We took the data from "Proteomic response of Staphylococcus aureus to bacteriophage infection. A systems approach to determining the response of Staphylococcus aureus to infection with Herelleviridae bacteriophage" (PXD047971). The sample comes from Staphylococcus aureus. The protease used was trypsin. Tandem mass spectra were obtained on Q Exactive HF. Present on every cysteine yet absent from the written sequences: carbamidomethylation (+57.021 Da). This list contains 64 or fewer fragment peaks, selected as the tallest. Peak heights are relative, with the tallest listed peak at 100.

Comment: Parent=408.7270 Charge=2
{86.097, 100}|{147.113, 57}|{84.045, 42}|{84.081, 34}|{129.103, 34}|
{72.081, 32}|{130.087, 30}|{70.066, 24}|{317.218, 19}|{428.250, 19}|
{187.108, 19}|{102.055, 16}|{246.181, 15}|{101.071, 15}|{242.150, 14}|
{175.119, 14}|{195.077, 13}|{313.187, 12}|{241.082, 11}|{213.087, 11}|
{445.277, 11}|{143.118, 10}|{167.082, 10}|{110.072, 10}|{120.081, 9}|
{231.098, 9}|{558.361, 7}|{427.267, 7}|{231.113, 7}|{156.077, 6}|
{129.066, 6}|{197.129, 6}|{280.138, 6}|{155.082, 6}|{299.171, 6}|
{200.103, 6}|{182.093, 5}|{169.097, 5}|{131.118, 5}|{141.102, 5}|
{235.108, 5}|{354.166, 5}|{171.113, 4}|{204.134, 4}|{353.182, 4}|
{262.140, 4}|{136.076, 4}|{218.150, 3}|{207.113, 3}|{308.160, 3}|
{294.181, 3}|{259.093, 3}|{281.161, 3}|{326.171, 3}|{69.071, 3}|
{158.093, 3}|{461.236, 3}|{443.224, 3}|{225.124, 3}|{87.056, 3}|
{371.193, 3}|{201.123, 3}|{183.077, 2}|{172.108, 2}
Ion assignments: y1 +K 147.113, y2 +V 246.181, y3 +A 317.218, y4 +Q 445.277, y5 +I 558.361, b2 +EE 259.093, y1-H2O 129.103, y1-NH3 130.087, y4-H2O 427.267, y4-NH3 428.250, b2-H2O 241.082, b3-H2O 354.166, a1 102.055, a2 231.098, int. AV-CO 143.118, int. AV 171.113, int. QA-CO 172.108, int. QA 200.103, int. IQ 242.150, int. QAV 299.171, int. IQA 313.187, int. EIQ-H2O 353.182, int. EIQ 371.193, Imm-V 72.081, Imm-E-H2O 84.045, Imm-K-NH3 84.081, Imm-L/I 86.097, Imm-Q 101.071
Top hit: EEIQAVK [almost certain, 98%]
Molecular formula: C35H61N9O13
Share of listed intensity explained: 70%
Backbone bonds with an ion: 5 of 6
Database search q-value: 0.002
Precursor neutral mass: 815.439 Da
Residues the ladder does not order: none